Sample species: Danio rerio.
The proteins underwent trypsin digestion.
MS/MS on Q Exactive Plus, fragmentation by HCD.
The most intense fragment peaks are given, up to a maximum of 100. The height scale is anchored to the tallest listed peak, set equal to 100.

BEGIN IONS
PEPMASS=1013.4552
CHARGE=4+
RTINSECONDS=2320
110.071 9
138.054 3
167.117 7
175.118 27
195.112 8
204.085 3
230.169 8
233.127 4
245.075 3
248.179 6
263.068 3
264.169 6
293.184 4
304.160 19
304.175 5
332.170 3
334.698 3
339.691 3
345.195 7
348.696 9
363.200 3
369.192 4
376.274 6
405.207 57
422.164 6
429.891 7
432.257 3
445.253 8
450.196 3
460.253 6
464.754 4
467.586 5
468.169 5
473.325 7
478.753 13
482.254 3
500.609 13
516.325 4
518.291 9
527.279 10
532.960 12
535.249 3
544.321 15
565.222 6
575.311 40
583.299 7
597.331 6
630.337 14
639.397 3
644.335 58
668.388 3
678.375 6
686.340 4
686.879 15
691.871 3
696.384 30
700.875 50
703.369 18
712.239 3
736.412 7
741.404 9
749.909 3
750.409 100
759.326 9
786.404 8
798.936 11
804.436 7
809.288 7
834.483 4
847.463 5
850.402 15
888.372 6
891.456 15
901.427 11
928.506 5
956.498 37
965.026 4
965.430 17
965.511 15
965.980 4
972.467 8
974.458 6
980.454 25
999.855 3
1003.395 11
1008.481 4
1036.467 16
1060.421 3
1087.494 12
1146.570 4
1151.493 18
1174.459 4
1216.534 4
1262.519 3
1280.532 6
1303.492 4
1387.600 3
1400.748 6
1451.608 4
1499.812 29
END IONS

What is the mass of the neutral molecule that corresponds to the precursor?
It comes to 4049.792 Da, via (m/z − 1.00728) × 4.

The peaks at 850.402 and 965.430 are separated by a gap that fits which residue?
The difference is 115.028, which corresponds to aspartate (D), residue mass 115.027.

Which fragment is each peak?
m/z 175.118: y1+ +R
m/z 304.160: y2+ +E
m/z 405.207: y3+ +T
m/z 518.291: y4+ +L
m/z 575.311: y5+ +G
m/z 703.369: y6+ +Q
m/z 850.402: y7+ +M[Oxidation]
m/z 965.430: y8+ +D
m/z 1036.467: y9+ +A
m/z 1151.493: y10+ +D
m/z 1280.532: y11+ +E
m/z 1451.608: y13+ +GN
m/z 345.195: b1+ +[TMT6plex]-D
m/z 482.254: b2+ +H
m/z 583.299: b3+ +T
m/z 696.384: b4+ +L
m/z 348.696: b4++
m/z 956.498: b6+ +PY
m/z 478.753: b6++
m/z 527.279: b7++ +P
m/z 644.335: b9++ +PH
m/z 429.891: b9+++
m/z 1400.748: b10+ +L
m/z 700.875: b10++
m/z 467.586: b10+++
m/z 1499.812: b11+ +V
m/z 750.409: b11++
m/z 500.609: b11+++
m/z 798.936: b12++ +P
m/z 532.960: b12+++
m/z 847.463: b13++ +P
m/z 686.340: y6-NH3+
m/z 786.404: y7-CH4SO+
m/z 901.427: y8-CH4SO+
m/z 972.467: y9-CH4SO+
m/z 1087.494: y10-CH4SO+
m/z 1216.534: y11-CH4SO+
m/z 1262.519: y11-H2O+
m/z 1387.600: y13-CH4SO+
m/z 678.375: b4-H2O+
m/z 339.691: b4-H2O++
m/z 691.871: b10-H2O++
m/z 741.404: b11-H2O++
m/z 668.388: a4+
m/z 928.506: a6+
m/z 167.117: int PP-CO
m/z 195.112: int PP
m/z 245.075: int DE
m/z 263.068: int DM[Oxidation]
m/z 332.170: int PPH
m/z 363.200: int PPPA
m/z 445.253: int PPHL
m/z 460.253: int PPPPA
m/z 544.321: int PPHLV
m/z 110.071: imm. H
m/z 230.169: intact tag

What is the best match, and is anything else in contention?
[TMT6plex]-DHTLPYPPHLVPPPPAS[Phospho]DDEDGNEDADM[Oxidation]QGLTER
How sure: 0.99
Next best: none found

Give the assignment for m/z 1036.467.
The annotation at m/z 1036.467 is y9+, which stands for the last 9 residues (ADMQGLTER), charge 1+.